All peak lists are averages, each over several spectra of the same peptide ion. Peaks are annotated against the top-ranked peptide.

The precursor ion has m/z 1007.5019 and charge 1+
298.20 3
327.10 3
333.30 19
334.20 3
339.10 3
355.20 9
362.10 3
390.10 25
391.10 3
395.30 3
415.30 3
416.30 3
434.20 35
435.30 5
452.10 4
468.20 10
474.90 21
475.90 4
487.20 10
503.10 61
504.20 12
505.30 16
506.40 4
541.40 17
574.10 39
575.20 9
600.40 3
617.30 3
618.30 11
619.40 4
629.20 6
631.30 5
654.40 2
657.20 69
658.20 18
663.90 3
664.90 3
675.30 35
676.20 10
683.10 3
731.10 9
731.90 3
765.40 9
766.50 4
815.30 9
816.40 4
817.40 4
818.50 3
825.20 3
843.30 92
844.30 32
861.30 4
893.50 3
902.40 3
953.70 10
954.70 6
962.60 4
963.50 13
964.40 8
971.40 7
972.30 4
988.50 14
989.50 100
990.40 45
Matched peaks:
y2 +WK: 333.30
y3 +T: 434.20
y4 +A: 505.30
y5 +L: 618.30
y6 +F: 765.40
b3 +Q(-17.03)MF: 390.10
b4 +L: 503.10
b5 +A: 574.10
b6 +T: 675.30
y4-H2O: 487.20
b6-H2O: 657.20
b7-H2O: 843.30
a3: 362.10
parent-H2O: 989.50
b3 iso1: 391.10
y3 iso1: 435.30
b4 iso1: 504.20
y4 iso1: 506.40
b5 iso1: 575.20
y5 iso1: 619.40
b6-H2O iso1: 658.20
b6 iso1: 676.20
y6 iso1: 766.50
b7-H2O iso1: 844.30
Ranked matches:
  Q(-17.03)MFLATWK (0.99)
Mods: cyclisation to pyroglutamate on Q1; Theoretical neutral mass: 1006.4946 Da; Protein's organism: Rattus norvegicus; Residues whose order the peaks leave open: Q1-M2, W7-K8

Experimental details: Material from Rattus norvegicus was analysed. The fragments were produced by CID. Fragment masses are of low resolution, good to about 0.5 m/z.